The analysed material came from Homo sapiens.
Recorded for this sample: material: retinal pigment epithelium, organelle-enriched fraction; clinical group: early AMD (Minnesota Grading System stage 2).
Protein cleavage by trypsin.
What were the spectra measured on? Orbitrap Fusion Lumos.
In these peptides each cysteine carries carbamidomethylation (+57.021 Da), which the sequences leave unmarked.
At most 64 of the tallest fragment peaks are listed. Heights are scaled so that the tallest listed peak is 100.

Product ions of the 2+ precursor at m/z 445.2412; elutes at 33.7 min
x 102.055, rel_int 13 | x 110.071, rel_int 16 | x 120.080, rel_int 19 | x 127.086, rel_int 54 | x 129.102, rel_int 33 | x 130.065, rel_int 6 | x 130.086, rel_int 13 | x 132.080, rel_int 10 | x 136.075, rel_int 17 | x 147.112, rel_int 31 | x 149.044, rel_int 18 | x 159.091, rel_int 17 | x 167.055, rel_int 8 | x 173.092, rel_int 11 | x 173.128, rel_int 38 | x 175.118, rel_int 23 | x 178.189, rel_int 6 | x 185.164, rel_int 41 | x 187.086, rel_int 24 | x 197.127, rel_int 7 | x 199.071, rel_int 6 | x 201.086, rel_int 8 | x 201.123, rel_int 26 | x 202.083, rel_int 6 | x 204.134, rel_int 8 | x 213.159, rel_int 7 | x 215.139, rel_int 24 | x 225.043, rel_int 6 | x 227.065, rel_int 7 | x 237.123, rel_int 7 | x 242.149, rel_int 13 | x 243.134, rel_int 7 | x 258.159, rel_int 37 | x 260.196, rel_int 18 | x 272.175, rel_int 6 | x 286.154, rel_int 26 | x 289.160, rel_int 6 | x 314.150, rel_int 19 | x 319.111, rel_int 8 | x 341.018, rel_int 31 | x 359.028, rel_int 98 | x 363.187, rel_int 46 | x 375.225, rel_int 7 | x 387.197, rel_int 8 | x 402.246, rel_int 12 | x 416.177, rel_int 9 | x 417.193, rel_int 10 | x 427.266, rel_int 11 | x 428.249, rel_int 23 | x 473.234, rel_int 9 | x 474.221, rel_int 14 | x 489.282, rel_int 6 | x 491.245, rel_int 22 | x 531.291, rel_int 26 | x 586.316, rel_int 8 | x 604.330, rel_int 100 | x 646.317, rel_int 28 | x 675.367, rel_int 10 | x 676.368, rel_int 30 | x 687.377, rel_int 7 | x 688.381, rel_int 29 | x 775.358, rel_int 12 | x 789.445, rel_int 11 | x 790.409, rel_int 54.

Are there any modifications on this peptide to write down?
Negative.

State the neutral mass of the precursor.
888.468 Da, the result of (m/z minus 1.00728) times 2.

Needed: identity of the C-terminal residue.
Lysine (K)

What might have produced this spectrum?
1. VWLQSEK: firm

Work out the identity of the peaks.
102.055 [E immonium] | 129.102 [y1-H2O] | 130.086 [y1-NH3] | 147.112 [y1] | 159.091 [W immonium] | 237.123 [y4-H2O^2+] | 258.159 [a2] | 286.154 [b2] | 363.187 [y3] | 387.197 [y6-NH3^2+] | 473.234 [y4-H2O] | 474.221 [y4-NH3] | 491.245 [y4] | 586.316 [y5-H2O] | 604.330 [y5] | 790.409 [y6]

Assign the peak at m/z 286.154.
The annotation at m/z 286.154 is b2, which stands for the first 2 residues (VW), charge 1+.

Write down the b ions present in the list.
b2.